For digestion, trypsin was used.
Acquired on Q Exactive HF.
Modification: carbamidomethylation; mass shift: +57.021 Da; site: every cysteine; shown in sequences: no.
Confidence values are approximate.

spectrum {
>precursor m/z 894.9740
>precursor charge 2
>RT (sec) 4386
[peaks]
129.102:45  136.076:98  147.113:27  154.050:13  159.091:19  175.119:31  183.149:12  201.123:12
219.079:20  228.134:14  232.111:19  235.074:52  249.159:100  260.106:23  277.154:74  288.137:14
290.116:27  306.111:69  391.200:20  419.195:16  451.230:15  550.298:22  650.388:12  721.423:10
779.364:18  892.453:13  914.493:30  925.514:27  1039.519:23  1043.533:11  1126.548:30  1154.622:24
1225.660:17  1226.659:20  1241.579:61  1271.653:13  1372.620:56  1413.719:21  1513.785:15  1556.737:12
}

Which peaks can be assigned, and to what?
129.10: y1-H2O, 136.08: Y immonium, 147.11: y1, 249.16: a2, 260.11: internal-GMA, 277.15: b2, 288.14: internal-VGM, 391.20: internal-NYI, 650.39: y5, 721.42: y6, 925.51: y8, 1154.62: y10, 1225.66: y11, 1226.66: y11 M+1, 1413.72: y13

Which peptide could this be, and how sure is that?
YIVGMATQGFANYILK (prob. 99%)

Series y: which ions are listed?
y1, y5, y6, y8, y10, y11 and y13.

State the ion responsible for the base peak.
It is a2 at m/z 249.159: the first 2 residues (YI), charge 1+, minus CO.

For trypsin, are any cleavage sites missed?
The peptide contains none.

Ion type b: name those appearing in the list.
b2.